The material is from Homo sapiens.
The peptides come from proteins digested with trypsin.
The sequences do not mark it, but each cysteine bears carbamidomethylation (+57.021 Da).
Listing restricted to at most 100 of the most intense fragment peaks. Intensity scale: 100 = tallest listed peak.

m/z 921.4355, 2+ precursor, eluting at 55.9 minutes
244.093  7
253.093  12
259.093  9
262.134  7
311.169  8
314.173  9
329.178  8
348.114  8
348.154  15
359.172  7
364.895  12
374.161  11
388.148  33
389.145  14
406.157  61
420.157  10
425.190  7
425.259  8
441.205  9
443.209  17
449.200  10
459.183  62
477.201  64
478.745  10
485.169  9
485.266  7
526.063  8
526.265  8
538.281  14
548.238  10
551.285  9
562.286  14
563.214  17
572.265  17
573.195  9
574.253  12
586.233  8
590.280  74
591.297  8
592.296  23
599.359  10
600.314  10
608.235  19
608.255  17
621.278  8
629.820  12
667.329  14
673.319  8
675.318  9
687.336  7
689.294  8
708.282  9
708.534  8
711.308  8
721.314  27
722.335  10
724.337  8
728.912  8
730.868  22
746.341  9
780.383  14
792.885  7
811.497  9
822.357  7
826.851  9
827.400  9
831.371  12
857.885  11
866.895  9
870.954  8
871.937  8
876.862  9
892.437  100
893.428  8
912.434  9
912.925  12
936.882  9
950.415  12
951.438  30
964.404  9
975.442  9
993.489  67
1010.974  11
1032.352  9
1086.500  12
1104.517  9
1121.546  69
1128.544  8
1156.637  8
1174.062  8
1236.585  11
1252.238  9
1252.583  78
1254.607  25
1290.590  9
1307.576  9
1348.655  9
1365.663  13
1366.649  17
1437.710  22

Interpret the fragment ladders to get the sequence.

From precursor m/z 921.4355 and charge 2+, the neutral mass comes to 1840.856 Da.

y ions read from the C-terminal end; the starting point is water plus a proton (19.018):
y? 538.281: +519.263 = an unassigned stretch
y? 667.329: +129.048 = E
y? 724.337: +57.008 = G
y? 892.437: +168.100 = a mass that would fit A + P
y? 993.489: +101.052 = T
y? 1121.546: +128.057 = Q
y? 1252.583: +131.037 = M
y? 1365.663: +113.080 = L/I
Final y -> MH+: 476.20 = an unassigned stretch

Start at 1.007 (a proton) and follow the b series from the N-terminus:
b2 259.093: +258.086 = tentatively E + E
b3 406.157: +147.064 = F
b4 477.201: +71.044 = A
b5 590.280: +113.079 = L/I
b6 721.314: +131.034 = M
b8 950.415: +229.101 = a mass that would fit Q + T

That gives (258.086 Da)FALMQT(168.100 Da)GE(519.263 Da); these steps do not settle the rest. L stands for leucine or isoleucine, which have the same mass.

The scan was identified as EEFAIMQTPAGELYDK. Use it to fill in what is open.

258.086 Da is EE, whose residues add up to 258.085.
168.100 Da is PA, whose residues add up to 168.090.
519.263 Da is LYDK, whose residues add up to 519.269.
The peptide's calculated mass is 1840.855 Da.

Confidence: almost certain
Peak annotations: y8 892.437, y11 1252.583, b5 590.280, y10 1121.546, y9 993.489, b4 477.201, b4-H2O 459.183, b3 406.157, b3-H2O 388.148, b6 721.314, b5-H2O 572.265, int EFA 348.154, a5 562.286, y4 538.281, y5 667.329, y12 1365.663, b8 950.415, b7-H2O 831.371, precursor-NH3^2 912.925, a4 449.200, y10-NH3 1104.517, b2 259.093, y12-NH3 1348.655, precursor-H2O^2 912.434, y6 724.337